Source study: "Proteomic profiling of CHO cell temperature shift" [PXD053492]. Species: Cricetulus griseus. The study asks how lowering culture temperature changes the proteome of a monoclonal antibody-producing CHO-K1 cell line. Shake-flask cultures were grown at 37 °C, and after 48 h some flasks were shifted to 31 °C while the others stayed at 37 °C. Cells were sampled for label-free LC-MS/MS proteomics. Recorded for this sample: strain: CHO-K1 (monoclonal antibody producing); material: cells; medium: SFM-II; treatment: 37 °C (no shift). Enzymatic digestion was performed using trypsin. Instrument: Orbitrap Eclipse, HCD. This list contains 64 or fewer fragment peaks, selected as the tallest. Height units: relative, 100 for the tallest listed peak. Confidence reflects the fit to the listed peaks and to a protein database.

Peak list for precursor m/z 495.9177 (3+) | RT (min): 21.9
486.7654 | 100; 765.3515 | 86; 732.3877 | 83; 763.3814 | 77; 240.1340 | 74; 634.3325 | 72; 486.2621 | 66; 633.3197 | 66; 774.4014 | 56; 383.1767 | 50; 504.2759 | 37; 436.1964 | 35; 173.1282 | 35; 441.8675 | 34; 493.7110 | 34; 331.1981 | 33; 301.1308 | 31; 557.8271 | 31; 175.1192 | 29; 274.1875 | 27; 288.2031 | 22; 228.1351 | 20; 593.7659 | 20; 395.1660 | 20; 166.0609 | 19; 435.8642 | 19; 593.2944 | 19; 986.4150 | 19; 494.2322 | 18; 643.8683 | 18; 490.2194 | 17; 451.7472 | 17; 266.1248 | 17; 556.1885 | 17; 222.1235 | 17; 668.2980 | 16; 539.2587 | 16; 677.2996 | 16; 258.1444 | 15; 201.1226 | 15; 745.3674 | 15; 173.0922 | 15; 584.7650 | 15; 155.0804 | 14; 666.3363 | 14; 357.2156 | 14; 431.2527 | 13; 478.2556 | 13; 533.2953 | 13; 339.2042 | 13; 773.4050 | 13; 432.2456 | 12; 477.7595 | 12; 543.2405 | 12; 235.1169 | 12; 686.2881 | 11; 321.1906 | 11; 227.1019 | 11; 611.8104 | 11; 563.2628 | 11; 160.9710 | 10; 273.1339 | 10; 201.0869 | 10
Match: HQEVVKPEYNSR 99%
Modified residues: none; Calculated monoisotopic mass: 1484.7372 Da; Error: -4.0 ppm; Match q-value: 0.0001
Assigned peaks: y1 (175.1192) | b2 (266.1248) | y6²⁺ (383.1767) | b3 (395.1660) | b4 (494.2322) | y4 (539.2587) | b5 (593.2944) | y11-NH3²⁺ (666.3363) | y5 (668.2980) | y6 (765.3515)